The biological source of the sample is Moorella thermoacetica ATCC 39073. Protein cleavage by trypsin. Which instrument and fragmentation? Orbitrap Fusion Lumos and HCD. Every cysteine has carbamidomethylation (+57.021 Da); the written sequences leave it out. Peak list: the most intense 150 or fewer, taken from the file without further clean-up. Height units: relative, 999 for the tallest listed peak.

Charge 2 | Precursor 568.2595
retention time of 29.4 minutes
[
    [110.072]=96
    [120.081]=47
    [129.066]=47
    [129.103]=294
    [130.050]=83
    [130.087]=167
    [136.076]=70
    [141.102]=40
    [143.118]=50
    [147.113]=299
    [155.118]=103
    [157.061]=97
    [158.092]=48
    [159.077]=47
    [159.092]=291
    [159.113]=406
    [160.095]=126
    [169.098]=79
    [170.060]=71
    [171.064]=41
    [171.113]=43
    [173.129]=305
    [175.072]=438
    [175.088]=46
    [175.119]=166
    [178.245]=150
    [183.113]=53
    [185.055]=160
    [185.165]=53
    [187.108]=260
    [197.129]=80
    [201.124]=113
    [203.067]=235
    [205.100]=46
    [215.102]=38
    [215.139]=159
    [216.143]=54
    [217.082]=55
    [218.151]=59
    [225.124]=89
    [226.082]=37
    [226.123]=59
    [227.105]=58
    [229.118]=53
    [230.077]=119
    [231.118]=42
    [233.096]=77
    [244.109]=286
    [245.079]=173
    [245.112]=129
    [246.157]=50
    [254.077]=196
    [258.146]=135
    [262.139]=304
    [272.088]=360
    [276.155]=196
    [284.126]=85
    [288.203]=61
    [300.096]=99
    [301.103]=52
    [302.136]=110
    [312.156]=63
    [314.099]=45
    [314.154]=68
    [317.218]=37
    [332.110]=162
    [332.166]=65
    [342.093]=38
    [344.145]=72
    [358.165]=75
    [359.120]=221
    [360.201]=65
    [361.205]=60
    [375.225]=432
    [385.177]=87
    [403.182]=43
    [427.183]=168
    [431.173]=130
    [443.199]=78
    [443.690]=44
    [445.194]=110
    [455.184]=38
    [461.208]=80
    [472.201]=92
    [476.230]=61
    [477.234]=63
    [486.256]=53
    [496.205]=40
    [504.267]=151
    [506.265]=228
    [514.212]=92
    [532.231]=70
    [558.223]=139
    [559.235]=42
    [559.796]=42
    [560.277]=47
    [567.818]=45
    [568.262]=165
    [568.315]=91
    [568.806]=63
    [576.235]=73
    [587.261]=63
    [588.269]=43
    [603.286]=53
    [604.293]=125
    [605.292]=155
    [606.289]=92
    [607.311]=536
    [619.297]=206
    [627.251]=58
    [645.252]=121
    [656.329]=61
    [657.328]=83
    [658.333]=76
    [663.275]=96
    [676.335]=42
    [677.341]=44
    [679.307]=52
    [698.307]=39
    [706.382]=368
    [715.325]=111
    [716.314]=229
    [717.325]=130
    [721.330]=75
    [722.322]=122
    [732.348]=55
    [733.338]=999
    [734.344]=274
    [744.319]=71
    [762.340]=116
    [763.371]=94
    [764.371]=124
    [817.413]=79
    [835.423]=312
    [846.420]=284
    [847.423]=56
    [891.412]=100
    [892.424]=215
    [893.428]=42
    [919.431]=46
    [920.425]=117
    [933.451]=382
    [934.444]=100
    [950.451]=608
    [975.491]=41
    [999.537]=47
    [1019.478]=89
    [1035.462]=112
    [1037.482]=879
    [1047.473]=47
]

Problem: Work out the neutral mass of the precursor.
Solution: Applying (m/z − 1.00728) × 2 yields 1134.504 Da.

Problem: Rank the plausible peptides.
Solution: DSSINDEIDK (confident, 99%)

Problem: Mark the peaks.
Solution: 129.103 [y_1-H2O], 130.087 [y_1-NH3], 147.113 [y_1], 175.072 [a_2], 185.055 [b_2-H2O], 203.067 [b_2], 262.139 [y_2], 272.088 [b_3-H2O], 358.165 [y_6-H2O^2], 359.120 [int(NDE)], 375.225 [y_3], 403.182 [b_4], 472.201 [int(INDE)], 486.256 [y_4-H2O], 504.267 [y_4], 568.262 [parent^2], 619.297 [y_5], 715.325 [y_6-H2O], 716.314 [y_6-NH3], 733.338 [y_6], 734.344 [y_6 isotope], 846.420 [y_7], 847.423 [y_7 isotope], 933.451 [y_8]
Probable second peptide in the scan: VSDEVTMVEK, 2+, precursor 568.78. Ions: 187.108 [b_2], 276.155 [y_2], 302.136 [b_3], 506.265 [y_4], 607.311 [y_5], 706.382 [y_6], 762.340 [b_7], 835.423 [y_7], 950.451 [y_8], 1037.482 [y_9]